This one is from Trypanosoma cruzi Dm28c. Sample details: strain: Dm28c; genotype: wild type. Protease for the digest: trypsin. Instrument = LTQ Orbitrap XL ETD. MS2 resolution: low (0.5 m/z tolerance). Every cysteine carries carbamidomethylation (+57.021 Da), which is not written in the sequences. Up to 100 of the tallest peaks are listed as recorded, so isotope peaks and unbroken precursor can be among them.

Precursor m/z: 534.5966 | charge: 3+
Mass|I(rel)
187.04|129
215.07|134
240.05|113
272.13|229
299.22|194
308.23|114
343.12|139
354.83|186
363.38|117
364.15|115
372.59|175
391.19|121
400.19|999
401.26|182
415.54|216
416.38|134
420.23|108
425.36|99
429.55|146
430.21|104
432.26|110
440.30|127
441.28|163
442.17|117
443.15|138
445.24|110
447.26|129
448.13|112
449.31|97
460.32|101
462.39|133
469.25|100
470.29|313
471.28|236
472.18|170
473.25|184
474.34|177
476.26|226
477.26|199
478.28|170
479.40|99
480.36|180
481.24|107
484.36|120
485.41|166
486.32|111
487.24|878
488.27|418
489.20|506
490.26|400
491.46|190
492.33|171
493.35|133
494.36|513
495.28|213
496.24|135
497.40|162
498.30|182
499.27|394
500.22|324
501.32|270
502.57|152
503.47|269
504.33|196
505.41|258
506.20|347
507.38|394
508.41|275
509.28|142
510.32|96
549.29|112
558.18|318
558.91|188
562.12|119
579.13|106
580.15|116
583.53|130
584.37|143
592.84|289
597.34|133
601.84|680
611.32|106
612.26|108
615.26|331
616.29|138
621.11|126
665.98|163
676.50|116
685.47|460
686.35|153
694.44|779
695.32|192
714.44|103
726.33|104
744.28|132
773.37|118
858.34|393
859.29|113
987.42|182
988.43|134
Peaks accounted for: b_2 (215.07), y_2 (272.13), y_3 (343.12), y_4 (400.19), y_4 isotope (401.26), y_5-H2O (469.25), y_5 (487.24), b_9 2+ (494.36), b_10 2+ (558.18), b_11 2+ (601.84), y_6 (615.26), y_6 isotope (616.29), b_13 2+ (665.98), y_13 2+ (694.44), b_14 2+ (714.44), y_7 (744.28), b_8 (858.34), b_8 isotope (859.29), b_9 (987.42), b_9 isotope (988.43)
Rank 1: TLEKDDGVEQSGAPR [almost certain]
Chemical formula: C65H108N20O27
Theoretical neutral mass: 1600.7693 Da
Precursor error: -0.8 ppm